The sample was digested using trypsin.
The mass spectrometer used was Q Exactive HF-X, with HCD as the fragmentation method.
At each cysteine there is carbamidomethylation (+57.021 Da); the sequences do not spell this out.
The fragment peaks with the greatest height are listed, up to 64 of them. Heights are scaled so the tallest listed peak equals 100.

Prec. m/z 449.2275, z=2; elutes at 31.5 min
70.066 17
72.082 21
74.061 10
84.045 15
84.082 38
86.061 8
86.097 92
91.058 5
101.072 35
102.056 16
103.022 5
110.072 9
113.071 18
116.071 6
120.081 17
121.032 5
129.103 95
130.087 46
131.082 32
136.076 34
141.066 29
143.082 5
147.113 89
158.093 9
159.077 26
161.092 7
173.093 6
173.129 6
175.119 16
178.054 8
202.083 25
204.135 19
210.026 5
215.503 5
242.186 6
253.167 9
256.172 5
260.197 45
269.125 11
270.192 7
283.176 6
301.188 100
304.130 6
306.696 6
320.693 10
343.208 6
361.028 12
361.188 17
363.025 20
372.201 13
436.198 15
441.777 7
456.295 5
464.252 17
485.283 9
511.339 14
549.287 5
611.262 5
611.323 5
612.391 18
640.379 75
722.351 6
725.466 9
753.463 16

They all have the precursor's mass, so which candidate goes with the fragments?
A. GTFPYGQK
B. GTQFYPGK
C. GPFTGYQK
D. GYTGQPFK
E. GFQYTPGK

GTQFYPGK, choice B. Ion types: b and y; matched: 2 for A, 6 for B, 1 for C, 1 for D and 3 for E.

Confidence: 99%
Annotated peaks:
147.113: y1
204.135: y2
301.188: y3
464.252: y4
611.323: y5
159.077: b2
129.103: y1-H2O
130.087: y1-NH3
283.176: y3-H2O
722.351: y6-NH3
141.066: b2-H2O
269.125: b3-H2O
131.082: a2
70.066: imm P
74.061: imm T
84.045: imm Q-NH3
84.082: imm K-NH3
101.072: imm Q
120.081: imm F
136.076: imm Y